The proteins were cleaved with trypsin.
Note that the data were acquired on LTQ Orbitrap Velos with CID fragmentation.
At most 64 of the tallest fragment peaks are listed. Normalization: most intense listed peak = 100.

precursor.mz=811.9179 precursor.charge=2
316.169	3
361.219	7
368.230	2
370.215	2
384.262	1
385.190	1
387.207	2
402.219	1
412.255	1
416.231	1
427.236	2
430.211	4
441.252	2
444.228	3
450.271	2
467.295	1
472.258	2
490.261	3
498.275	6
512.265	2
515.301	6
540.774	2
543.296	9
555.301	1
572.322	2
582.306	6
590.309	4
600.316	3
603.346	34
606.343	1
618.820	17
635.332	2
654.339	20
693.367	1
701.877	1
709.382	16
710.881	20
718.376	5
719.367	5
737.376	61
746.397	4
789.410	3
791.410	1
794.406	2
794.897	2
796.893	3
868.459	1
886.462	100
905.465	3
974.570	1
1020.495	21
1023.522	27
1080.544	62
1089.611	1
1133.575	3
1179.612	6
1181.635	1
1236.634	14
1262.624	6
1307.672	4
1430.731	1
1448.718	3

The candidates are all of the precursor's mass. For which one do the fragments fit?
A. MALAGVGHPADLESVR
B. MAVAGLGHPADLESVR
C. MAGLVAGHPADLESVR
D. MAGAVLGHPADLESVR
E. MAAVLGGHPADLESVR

Choose A, MALAGVGHPADLESVR. Number of matched b and y ions: 29 for A, 21 for B, 21 for C, 21 for D and 20 for E.

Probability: 99%
Explained peaks: {"886.462": "y8", "1080.544": "y10", "737.376": "b8", "603.346": "y5", "1023.522": "y9", "1020.495": "b11", "654.339": "y13^2", "710.881": "y14^2", "618.820": "y12^2", "709.382": "a8", "1236.634": "y12", "543.296": "b6", "361.219": "y3", "515.301": "a6", "582.306": "b7-18", "1262.624": "b13", "1179.612": "y11", "718.376": "y6", "719.367": "b8-18", "1307.672": "y13", "590.309": "y11^2", "746.397": "y15^2", "490.261": "y4", "444.228": "b5", "789.410": "y7", "600.316": "b7", "905.465": "b10", "1448.718": "b15", "316.169": "b3", "1133.575": "b12", "540.774": "y10^2", "572.322": "a7", "512.265": "y9^2", "387.207": "b4", "416.231": "a5", "868.459": "y8-18", "701.877": "y14-18^2"}